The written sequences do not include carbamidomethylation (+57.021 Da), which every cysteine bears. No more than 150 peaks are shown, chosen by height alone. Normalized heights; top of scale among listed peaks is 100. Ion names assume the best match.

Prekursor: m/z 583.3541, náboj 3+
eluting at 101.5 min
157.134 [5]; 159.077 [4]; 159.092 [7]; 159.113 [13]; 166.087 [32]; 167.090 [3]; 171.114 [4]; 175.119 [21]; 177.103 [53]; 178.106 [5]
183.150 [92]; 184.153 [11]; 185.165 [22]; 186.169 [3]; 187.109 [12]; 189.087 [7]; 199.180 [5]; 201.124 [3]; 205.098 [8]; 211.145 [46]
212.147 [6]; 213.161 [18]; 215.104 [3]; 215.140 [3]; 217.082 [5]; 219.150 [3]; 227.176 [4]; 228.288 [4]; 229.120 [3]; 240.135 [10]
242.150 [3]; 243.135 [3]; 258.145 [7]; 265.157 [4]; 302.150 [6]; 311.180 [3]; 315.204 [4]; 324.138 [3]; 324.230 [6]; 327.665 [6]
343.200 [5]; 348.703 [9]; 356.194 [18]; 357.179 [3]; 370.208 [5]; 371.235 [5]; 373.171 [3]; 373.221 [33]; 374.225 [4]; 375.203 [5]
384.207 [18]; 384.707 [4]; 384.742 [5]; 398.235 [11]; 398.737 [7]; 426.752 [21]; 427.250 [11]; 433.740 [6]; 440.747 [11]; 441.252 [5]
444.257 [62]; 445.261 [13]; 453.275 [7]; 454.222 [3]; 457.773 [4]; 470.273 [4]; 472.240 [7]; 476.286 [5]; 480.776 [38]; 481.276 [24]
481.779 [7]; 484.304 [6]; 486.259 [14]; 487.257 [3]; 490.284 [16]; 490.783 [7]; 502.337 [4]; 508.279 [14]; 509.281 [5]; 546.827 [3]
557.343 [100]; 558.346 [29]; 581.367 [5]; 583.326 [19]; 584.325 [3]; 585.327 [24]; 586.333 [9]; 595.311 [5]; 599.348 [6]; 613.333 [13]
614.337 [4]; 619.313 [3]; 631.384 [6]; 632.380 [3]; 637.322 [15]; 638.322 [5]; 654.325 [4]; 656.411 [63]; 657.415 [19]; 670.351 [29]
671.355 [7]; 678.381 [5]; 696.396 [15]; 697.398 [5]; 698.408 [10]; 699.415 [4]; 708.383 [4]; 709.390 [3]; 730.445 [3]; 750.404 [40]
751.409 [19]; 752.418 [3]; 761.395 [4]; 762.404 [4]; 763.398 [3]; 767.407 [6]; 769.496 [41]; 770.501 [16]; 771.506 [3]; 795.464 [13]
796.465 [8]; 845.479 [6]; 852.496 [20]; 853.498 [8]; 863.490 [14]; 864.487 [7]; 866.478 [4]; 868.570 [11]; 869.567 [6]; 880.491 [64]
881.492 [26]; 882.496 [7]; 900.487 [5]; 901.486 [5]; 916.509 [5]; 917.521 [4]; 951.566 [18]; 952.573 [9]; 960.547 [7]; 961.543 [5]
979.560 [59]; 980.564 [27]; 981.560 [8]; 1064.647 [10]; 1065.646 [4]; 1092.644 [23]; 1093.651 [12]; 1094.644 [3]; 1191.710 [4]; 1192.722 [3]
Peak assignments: 175.119 (y1) | 183.150 (internal PI-CO) | 184.153 (internal PI-CO isotope) | 185.165 (internal IV-CO) | 186.169 (internal IV-CO isotope) | 199.180 (a2) | 211.145 (internal PI) | 212.147 (internal PI isotope) | 213.161 (internal IV) | 227.176 (b2) | 356.194 (y3-NH3) | 373.221 (y3) | 374.225 (y3 isotope) | 375.203 (b7-H2O(2+)) | 384.207 (b7(2+)) | 384.707 (b7(2+) isotope) | 440.747 (b8(2+)) | 441.252 (b8(2+) isotope) | 444.257 (y4) | 445.261 (y4 isotope) | 490.284 (b9(2+)) | 490.783 (b9(2+) isotope) | 546.827 (b10(2+)) | 557.343 (y5) | 558.346 (y5 isotope) | 613.333 (b5) | 614.337 (b5 isotope) | 656.411 (y6) | 657.415 (y6 isotope) | 670.351 (b6) | 671.355 (b6 isotope) | 767.407 (b7) | 769.496 (y7) | 770.501 (y7 isotope) | 771.506 (y7 2nd isotope) | 852.496 (a8) | 853.498 (a8 isotope) | 868.570 (y8) | 869.567 (y8 isotope) | 880.491 (b8) | 881.492 (b8 isotope) | 882.496 (b8 2nd isotope) | 951.566 (a9) | 952.573 (a9 isotope) | 979.560 (b9) | 980.564 (b9 isotope) | 981.560 (b9 2nd isotope) | 1064.647 (a10) | 1065.646 (a10 isotope) | 1092.644 (b10) | 1093.651 (b10 isotope) | 1191.710 (b11) | 1192.722 (b11 isotope)
Top candidate: LLRDDGPIVLVLAPTR
Match confidence: 99%
Mods: none; Elemental formula: C79H138N22O22; Monoisotopic mass: 1747.0356 Da; Intensity explained: 58%; Cleavages seen: 11 of 15; Neutral mass: 1747.040 Da

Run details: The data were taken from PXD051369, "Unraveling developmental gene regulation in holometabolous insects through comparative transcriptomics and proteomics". Sample origin: Bombyx mori. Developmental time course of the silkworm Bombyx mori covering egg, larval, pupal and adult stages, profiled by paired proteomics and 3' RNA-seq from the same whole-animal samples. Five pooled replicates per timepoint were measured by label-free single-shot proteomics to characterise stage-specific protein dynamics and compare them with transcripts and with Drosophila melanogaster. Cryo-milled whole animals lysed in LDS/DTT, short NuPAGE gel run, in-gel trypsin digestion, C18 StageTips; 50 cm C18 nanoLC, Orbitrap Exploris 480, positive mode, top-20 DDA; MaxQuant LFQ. Experimental condition: material: whole animal; time: pupa, day 3 post-pupation; stage: pupa. Protein digestion was performed with trypsin. Measured on Orbitrap Exploris 480 (HCD).